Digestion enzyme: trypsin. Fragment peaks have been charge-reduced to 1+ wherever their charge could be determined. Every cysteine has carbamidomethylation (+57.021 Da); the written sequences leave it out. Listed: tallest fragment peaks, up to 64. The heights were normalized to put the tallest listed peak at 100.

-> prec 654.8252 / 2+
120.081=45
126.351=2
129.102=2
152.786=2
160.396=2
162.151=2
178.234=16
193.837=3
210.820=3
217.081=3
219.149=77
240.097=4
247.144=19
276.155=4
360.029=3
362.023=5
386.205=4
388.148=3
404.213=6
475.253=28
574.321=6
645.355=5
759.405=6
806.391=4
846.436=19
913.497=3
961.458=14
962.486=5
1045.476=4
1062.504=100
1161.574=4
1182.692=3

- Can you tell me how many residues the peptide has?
  12 residues in total.

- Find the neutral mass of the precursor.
  First m/z − 1.00728, then × 2: 1307.636 Da.

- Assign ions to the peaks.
  276.155 = y2 +EK, 404.213 = y3 +Q, 475.253 = y4 +A, 574.321 = y5 +V, 645.355 = y6 +A, 759.405 = y7 +N, 846.436 = y8 +S, 961.458 = y9 +D, 1062.504 = y10 +T, 1161.574 = y11 +V, 247.144 = b2 +FV, 129.102 = y1-H2O, 386.205 = y3-H2O, 1045.476 = y10-NH3, 219.149 = a2, 217.081 = int. TD, 388.148 = int. DSNA, 120.081 = immonium F

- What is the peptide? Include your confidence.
  FVTDSNAVAQEK
Assignment confidence: 0.99
Other possibilities: none in contention

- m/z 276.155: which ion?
  m/z 276.155 is due to y2, that is, the last 2 residues (EK), charge 1+.